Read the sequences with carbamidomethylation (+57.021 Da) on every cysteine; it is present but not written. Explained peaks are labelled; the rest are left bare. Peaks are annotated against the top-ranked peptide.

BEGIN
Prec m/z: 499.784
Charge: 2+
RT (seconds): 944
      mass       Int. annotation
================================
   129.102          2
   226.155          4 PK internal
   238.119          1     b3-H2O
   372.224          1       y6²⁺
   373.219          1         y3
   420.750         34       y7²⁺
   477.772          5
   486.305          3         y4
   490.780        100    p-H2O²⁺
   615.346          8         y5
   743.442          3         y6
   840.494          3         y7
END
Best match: GTPKEITPR
ID confidence: firm
Other possibilities: none
Formula: C43H75N13O14
Bonds covered: 5 of 8
Measured neutral mass: 997.553 Da
Order not shown by the fragments: G1-T2, T7-R9

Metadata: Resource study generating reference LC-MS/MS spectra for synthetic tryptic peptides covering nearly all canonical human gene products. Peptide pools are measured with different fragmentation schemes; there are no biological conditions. Recorded for this sample: run type: standard. Ion dissociation was performed by HCD. The peptides are synthetic standards.